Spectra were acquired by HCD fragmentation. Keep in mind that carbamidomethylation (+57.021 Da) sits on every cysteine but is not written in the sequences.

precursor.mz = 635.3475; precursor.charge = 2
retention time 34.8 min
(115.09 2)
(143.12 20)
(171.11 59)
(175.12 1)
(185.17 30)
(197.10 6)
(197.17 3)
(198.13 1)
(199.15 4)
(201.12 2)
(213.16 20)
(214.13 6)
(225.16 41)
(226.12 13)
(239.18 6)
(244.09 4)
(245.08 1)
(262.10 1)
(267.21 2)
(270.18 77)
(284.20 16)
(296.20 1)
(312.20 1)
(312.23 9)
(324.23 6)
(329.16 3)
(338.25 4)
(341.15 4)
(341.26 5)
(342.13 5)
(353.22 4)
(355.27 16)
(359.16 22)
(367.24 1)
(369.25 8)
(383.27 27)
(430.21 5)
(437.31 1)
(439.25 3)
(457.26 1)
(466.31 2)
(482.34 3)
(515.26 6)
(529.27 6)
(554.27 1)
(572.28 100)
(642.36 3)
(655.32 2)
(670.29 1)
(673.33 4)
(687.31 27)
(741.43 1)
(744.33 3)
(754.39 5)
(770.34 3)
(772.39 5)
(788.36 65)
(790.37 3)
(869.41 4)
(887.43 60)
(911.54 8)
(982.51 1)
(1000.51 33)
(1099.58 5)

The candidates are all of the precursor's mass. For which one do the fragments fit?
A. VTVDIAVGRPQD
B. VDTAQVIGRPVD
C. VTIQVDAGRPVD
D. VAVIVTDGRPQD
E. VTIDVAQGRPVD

Answer: D

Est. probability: 99%
Fragment ions:
ion	m/z
a(2)	143.12
b(2)	171.11
internal VI-28	185.17
internal PQ-28	198.13
internal VT	201.12
internal VI	213.16
internal GR	214.13
internal PQ	226.12
y(2)-18	244.09
y(2)-17	245.08
y(2)	262.10
b(3)	270.18
internal AVI	284.20
internal VIV	312.23
internal DGR	329.16
y(3)-18	341.15
y(3)-17	342.13
a(4)	355.27
y(3)	359.16
b(4)	383.27
internal TDGR	430.21
internal GRPQ	439.25
b(5)	482.34
y(4)	515.26
y(5)-18	554.27
y(5)	572.28
y(6)	687.31
y(7)	788.36
y(8)-18	869.41
y(8)	887.43
b(9)	911.54
y(9)-18	982.51
y(9)	1000.51
y(10)	1099.58